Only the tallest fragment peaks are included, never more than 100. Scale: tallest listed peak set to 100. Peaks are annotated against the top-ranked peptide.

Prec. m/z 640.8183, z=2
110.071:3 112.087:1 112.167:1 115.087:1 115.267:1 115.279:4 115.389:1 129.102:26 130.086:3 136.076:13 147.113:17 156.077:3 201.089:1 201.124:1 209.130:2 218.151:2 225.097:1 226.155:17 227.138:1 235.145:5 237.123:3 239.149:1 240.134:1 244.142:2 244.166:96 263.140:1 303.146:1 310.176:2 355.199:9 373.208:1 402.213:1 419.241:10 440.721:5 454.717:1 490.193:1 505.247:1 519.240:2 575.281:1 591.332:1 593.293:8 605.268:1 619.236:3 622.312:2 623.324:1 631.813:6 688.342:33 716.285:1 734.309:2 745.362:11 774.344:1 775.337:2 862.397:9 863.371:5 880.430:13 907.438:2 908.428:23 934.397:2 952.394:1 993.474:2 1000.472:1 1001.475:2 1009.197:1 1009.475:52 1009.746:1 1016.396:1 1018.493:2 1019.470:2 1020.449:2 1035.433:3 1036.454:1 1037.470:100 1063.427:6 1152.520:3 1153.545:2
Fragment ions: y1 +K (147.113) | y2 +P (244.166) | y3 +E (373.208) | y5 +GY (593.293) | y8 +PGN(+0.98) (862.397) | y9 +R (1018.493) | b2 +YV (263.140) | b3 +R (419.241) | b6 +PGN(+0.98) (688.342) | b7 +G (745.362) | b8 +Y (908.428) | b8²⁺ (454.717) | b9 +E (1037.470) | b9²⁺ (519.240) | y1-H2O (129.102) | y1-NH3 (130.086) | y2-H2O (226.155) | y2-NH3 (227.138) | y3-H2O (355.199) | y5-H2O (575.281) | y9-NH3 (1001.475) | b3-NH3 (402.213) | b9-NH3 (1020.449) | a2 (235.145) | a8 (880.430) | a9 (1009.475) | precursor-H2O²⁺ (631.813) | internal PGN(+0.98)GY (490.193) | internal PGN(+0.98)GYE (619.236) | imm. R-NH3 (112.087) | imm. Y (136.076)
Proposed peptides:
#1 YVRPGN(+0.98)GYEPK	98%
Mods: deamidation on N6 | Mass error: +1.8 ppm | Intensity explained: 84% | Bonds covered: 7 of 10 | Protein: Glutathione peroxidase (gpx1b, A0A8M1N295) | Protein positions: 88-98 | Organism: Danio rerio

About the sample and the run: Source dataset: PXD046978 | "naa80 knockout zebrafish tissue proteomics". Sample organism: Danio rerio. Conditions of this sample: material: gut; genotype: wild type. Digest: trypsin. MS2 spectra: HCD, acquired on Orbitrap Exploris 480.